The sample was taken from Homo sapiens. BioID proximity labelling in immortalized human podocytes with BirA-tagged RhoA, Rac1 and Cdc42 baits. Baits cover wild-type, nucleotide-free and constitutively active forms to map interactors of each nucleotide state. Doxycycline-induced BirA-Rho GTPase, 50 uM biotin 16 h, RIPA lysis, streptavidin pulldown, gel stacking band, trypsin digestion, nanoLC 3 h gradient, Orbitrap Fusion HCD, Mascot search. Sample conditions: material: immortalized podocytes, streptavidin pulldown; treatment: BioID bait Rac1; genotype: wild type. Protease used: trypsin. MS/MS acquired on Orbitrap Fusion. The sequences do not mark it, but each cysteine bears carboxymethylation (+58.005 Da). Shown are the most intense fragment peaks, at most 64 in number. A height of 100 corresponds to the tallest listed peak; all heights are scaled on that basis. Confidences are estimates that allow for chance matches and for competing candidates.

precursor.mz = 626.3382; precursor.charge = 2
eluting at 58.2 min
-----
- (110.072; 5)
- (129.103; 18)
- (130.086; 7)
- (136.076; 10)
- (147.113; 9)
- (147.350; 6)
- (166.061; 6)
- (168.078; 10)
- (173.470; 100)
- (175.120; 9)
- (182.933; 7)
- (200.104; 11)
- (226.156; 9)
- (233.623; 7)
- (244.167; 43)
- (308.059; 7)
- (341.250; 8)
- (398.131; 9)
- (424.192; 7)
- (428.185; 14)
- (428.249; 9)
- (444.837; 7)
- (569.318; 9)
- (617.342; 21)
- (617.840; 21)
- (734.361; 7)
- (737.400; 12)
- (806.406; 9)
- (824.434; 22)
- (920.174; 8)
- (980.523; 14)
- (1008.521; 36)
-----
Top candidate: [Formyl]-RLPSSPASPSPK (very weak, 25%) or RLPS[Formyl]SPASPSPK (very weak, 5%) or RLPSS[Formyl]PASPSPK (very weak, 5%)
The peaks do not settle the modification site.
Fragment annotation, taking the likeliest candidate: 129.103 is y1-H2O, 130.086 is y1-NH3, 147.113 is y1, 226.156 is y2-H2O, 244.167 is y2, 428.249 is y4, 569.318 is b5, 617.342 is prec-H2O^2, 617.840 is prec-NH3^2, 737.400 is b7, 806.406 is b8-H2O, 824.434 is b8, 980.523 is a10, 1008.521 is b10